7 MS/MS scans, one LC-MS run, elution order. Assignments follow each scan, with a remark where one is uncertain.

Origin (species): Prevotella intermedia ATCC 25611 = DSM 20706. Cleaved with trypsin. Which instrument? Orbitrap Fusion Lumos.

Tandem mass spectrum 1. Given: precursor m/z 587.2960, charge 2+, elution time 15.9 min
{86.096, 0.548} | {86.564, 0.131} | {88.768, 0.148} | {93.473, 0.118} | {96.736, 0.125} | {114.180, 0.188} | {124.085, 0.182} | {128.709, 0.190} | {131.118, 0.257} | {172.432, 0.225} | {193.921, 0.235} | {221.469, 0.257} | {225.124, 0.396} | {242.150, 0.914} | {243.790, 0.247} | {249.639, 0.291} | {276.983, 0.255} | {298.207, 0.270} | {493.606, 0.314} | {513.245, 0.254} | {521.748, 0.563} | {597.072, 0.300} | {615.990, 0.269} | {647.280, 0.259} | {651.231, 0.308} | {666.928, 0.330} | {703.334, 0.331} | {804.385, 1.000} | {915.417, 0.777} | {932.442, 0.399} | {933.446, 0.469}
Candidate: IQQTAQDNQK [fairly high]
Elemental formula: C47H80N16O19
Cleavages seen: 3 of 9
Peak identities: 86.096 = imm(L/I), 225.124 = b2-NH3, 242.150 = b2, 521.748 = y9-H2O++, 703.334 = y6, 804.385 = y7, 915.417 = y8-NH3, 932.442 = y8, 933.446 = y8 M+1

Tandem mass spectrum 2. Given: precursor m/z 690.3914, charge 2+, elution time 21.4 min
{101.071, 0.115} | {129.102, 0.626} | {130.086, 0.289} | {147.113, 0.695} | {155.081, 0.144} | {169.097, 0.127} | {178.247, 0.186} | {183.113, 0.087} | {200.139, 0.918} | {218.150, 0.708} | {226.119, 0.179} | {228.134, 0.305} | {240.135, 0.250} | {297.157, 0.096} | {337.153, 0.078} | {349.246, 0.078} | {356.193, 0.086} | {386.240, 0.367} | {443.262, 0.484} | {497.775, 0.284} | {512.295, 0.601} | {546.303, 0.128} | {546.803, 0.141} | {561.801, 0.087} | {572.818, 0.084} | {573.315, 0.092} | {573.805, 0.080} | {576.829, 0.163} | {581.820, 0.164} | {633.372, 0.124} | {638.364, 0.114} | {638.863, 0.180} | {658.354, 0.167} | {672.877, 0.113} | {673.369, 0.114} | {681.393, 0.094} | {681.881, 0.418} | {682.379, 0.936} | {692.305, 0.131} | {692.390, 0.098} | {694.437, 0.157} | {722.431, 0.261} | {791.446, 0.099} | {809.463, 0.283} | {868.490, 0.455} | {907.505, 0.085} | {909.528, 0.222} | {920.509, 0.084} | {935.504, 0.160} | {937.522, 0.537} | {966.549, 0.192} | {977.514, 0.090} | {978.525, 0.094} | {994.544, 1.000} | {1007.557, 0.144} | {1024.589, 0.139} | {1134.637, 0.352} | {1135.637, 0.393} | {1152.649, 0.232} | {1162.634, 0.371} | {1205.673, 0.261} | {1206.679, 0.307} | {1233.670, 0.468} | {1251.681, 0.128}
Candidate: NIQRPLSQGPAAK [high]
Elemental formula: C59H102N20O18
Cleavages seen: 11 of 12
Protein's organism: Prevotella intermedia
Peak identities: 101.071 = imm(Q), 129.102 = y1-H2O, 130.086 = y1-NH3, 147.113 = y1, 155.081 = int(GP), 169.097 = int(PA), 200.139 = a2, 218.150 = y2, 226.119 = int(GPA), 228.134 = b2, 240.135 = int(PAA), 297.157 = int(GPAA), 356.193 = b3, 386.240 = y4, 443.262 = y5, 497.775 = b9++, 512.295 = b4, 546.303 = b10++, 546.803 = b10++ M+1, 572.818 = b11-H2O++, 573.315 = b11-H2O++ M+1, 576.829 = y11++, 581.820 = b11++, 633.372 = y12++, 658.354 = y7, 681.393 = precursor-H2O++, 681.881 = precursor-NH3++, 694.437 = a6, 722.431 = b6, 791.446 = b7-H2O, 809.463 = b7, 868.490 = y9, 909.528 = a8, 937.522 = b8, 966.549 = a9, 977.514 = b9-NH3, 978.525 = b9-NH3 M+1, 994.544 = b9, 1007.557 = y10-NH3, 1024.589 = y10, 1134.637 = y11-H2O, 1135.637 = y11-H2O M+1, 1152.649 = y11, 1162.634 = b11, 1205.673 = a12, 1206.679 = a12 M+1, 1233.670 = b12

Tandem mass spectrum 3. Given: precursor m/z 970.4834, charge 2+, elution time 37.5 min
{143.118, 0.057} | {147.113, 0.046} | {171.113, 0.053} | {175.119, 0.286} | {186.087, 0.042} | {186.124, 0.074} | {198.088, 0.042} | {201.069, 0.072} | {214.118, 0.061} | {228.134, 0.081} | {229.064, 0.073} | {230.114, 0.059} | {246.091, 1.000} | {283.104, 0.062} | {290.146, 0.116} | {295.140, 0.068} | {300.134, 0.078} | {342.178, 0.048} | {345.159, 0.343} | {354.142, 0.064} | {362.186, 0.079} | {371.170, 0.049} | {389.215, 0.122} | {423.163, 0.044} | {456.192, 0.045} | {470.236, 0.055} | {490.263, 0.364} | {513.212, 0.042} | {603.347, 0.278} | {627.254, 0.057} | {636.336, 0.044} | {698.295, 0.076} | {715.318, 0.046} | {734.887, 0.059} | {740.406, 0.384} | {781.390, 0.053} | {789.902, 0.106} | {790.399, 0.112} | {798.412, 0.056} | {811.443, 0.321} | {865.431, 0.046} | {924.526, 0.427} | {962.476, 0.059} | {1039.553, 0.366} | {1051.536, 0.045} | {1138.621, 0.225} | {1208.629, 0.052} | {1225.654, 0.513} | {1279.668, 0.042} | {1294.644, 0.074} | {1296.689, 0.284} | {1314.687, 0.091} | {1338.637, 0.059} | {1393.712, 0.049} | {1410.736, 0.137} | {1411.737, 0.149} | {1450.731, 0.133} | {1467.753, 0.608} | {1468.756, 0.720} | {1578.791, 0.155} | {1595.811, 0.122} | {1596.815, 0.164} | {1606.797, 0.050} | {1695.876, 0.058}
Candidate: MNVQGNASVDLAHLTVDR [high]
Elemental formula: C80H134N26O28S
Cleavages seen: 16 of 17
Peak identities: 175.119 = y1, 186.087 = int(QG), 186.124 = int(NV-CO), 214.118 = int(NV), 228.134 = int(VQ), 229.064 = b2-NH3, 246.091 = b2, 290.146 = y2, 342.178 = int(NVQ), 345.159 = b3, 371.170 = int(QGNA), 389.215 = y3, 456.192 = b4-NH3, 490.263 = y4, 513.212 = b5-NH3, 603.347 = y5, 627.254 = b6-NH3, 698.295 = b7-NH3, 715.318 = b7, 740.406 = y6, 789.902 = y15-NH3++, 790.399 = y15-NH3++ M+1, 798.412 = y15++, 811.443 = y7, 924.526 = y8, 1039.553 = y9, 1138.621 = y10, 1208.629 = y11-NH3, 1225.654 = y11, 1279.668 = y12-NH3, 1296.689 = y12, 1393.712 = y13-NH3, 1410.736 = y13, 1411.737 = y13 M+1, 1467.753 = y14, 1468.756 = y14 M+1, 1578.791 = y15-NH3, 1595.811 = y15, 1596.815 = y15 M+1

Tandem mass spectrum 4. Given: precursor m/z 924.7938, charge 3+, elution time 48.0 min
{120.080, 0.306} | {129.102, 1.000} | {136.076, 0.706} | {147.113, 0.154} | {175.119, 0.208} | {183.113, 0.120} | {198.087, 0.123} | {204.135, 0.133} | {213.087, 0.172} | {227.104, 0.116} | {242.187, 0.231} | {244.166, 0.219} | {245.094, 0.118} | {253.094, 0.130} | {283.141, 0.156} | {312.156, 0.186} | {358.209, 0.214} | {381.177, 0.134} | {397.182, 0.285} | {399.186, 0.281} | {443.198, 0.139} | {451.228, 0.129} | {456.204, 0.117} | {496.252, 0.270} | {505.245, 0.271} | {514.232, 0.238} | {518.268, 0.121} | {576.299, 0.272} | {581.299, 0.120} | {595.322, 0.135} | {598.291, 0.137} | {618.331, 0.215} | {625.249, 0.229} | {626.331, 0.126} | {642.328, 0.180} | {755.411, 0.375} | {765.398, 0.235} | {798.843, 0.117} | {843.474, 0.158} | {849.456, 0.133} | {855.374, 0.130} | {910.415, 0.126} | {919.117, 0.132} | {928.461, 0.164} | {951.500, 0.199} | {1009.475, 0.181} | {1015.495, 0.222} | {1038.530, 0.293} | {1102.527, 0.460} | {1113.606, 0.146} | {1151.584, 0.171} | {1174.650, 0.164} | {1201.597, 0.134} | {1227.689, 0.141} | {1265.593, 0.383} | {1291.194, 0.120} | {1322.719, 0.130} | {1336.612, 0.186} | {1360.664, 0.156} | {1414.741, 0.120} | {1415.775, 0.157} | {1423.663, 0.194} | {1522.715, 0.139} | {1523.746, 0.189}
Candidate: IKPDVMAPGQNVVSAYSSYFIM[+15.9949]NPK [high]
Elemental formula: C125H194N30O37S2
Cleavages seen: 16 of 24
Protein's organism: Prevotella intermedia
Peak identities: 120.080 = imm(F), 129.102 = y1-H2O, 136.076 = imm(Y), 147.113 = y1, 213.087 = int(PD), 242.187 = b2, 244.166 = y2, 283.141 = int(PGQ), 312.156 = int(PDV), 358.209 = y3, 397.182 = int(PGQN), 443.198 = int(PDVM), 496.252 = int(PGQNV), 505.245 = y4, 514.232 = int(PDVMA), 576.299 = b11++, 595.322 = int(PGQNVV), 618.331 = y5, 755.411 = b7, 765.398 = y6, 919.117 = precursor-NH3+++, 928.461 = y7, 951.500 = y8-CH4SO, 1015.495 = y8, 1038.530 = y9-CH4SO, 1102.527 = y9, 1151.584 = b11, 1201.597 = y10-CH4SO, 1265.593 = y10, 1336.612 = y11, 1423.663 = y12, 1522.715 = y13

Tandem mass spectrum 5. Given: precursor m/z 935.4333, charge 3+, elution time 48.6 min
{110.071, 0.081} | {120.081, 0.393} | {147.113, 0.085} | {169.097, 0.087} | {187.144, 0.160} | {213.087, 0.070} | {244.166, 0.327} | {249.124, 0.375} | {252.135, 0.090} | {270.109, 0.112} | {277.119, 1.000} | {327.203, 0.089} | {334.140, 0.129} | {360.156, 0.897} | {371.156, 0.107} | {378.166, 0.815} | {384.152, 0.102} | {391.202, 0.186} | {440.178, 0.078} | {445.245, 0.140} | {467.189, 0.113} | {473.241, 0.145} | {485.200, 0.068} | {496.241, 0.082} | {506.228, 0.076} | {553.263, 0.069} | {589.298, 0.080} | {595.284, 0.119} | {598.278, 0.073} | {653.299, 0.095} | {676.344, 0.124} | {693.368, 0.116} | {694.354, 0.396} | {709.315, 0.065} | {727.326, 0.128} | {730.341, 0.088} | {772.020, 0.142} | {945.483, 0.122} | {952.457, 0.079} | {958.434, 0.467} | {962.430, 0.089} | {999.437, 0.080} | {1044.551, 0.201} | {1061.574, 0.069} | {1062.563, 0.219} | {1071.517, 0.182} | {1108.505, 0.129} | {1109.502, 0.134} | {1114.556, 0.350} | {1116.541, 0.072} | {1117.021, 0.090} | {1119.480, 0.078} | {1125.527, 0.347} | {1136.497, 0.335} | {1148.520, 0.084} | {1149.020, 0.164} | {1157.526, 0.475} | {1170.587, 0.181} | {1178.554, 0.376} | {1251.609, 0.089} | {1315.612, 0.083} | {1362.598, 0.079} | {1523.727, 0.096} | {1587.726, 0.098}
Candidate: FETLPGDNTLEGSQHPEWLFDM[+15.9949]PK [high]
Elemental formula: C126H182N30O41S
Cleavages seen: 12 of 23
Peak identities: 110.071 = imm(H), 120.081 = imm(F), 147.113 = y1, 244.166 = y2, 249.124 = a2, 270.109 = int(PGD), 277.119 = b2, 327.203 = y3-CH4SO, 360.156 = b3-H2O, 378.166 = b3, 384.152 = int(PGDN), 391.202 = y3, 473.241 = b4-H2O, 485.200 = int(PGDNT), 506.228 = y4, 589.298 = y5-CH4SO, 653.299 = y5, 952.457 = y7, 1114.556 = y9-CH4SO, 1125.527 = y20-CH4SO++, 1148.520 = y20-H2O++, 1149.020 = y20-NH3++, 1157.526 = y20++, 1178.554 = y9, 1251.609 = y10-CH4SO, 1315.612 = y10, 1523.727 = y13-CH4SO, 1587.726 = y13
Likely co-fragmented peptide: QLHSQVPATVPANSSIVLPMSFYADK (3+, m/z 934.15): 496.241 = y4, 693.368 = b6, 730.341 = y6, 958.434 = y8, 1061.574 = b10, 1071.517 = y9, 1170.587 = y10

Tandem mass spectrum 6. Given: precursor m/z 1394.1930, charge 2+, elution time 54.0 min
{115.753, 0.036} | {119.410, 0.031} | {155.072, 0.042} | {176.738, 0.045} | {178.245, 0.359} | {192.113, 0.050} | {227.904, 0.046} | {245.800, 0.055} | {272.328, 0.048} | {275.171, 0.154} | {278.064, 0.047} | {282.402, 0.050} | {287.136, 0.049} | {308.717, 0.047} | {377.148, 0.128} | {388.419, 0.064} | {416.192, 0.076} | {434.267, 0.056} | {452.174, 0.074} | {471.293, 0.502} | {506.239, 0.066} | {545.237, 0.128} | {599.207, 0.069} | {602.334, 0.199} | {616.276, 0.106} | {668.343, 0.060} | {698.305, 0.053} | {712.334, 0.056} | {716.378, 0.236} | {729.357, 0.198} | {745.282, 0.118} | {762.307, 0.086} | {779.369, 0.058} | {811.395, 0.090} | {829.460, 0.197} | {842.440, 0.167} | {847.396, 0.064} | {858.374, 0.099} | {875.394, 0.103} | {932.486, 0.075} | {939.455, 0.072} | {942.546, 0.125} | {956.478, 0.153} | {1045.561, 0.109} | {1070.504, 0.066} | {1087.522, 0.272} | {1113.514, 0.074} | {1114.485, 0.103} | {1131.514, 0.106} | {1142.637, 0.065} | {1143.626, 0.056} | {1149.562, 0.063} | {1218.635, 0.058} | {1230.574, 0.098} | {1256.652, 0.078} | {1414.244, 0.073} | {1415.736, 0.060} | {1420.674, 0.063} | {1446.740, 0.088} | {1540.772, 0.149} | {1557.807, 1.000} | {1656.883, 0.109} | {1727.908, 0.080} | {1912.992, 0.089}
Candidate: NDGVTM[+15.9949]QIGQAVPGFNEALLNMPVGAK [high]
Elemental formula: C120H195N33O39S2
Cleavages seen: 13 of 26
Peak identities: 275.171 = y3, 377.148 = int(TM[+15.9949]Q), 416.192 = int(PGFN), 471.293 = y5, 545.237 = int(PGFNE), 602.334 = y6, 616.276 = int(PGFNEA), 716.378 = y7, 745.282 = b7-NH3, 762.307 = b7, 811.395 = b8-CH4SO, 829.460 = y8, 847.396 = a8, 858.374 = b8-NH3, 875.394 = b8, 942.546 = y9, 1113.514 = b11-H2O, 1114.485 = b11-NH3, 1131.514 = b11, 1142.637 = y11, 1230.574 = b12, 1256.652 = y12, 1540.772 = y15-NH3, 1557.807 = y15, 1656.883 = y16, 1727.908 = y17, 1912.992 = y19

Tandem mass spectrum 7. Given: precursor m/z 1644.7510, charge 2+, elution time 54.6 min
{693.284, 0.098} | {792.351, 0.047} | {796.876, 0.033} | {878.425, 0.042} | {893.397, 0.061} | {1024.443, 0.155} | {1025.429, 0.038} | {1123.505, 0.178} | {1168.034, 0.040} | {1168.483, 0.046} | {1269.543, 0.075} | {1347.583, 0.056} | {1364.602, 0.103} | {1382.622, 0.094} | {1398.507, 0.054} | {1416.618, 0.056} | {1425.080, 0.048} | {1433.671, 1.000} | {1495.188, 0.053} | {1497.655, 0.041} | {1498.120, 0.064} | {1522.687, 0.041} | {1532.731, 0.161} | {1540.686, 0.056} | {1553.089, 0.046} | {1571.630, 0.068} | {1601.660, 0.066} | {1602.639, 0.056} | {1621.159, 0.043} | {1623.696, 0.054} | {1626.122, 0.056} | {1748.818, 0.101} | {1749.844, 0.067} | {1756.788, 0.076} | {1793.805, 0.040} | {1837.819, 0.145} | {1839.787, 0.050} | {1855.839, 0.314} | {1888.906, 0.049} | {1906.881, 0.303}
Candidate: GLVTFDYNNNTLGMTDVPNVVM[+15.9949]TVADSDNR [low]
Peak identities: 893.397 = b8-NH3, 1024.443 = y9, 1123.505 = y10, 1416.618 = y13-NH3, 1433.671 = y13, 1522.687 = b14-H2O, 1532.731 = y14, 1540.686 = b14, 1748.818 = y16, 1756.788 = b16, 1837.819 = b17-H2O, 1855.839 = b17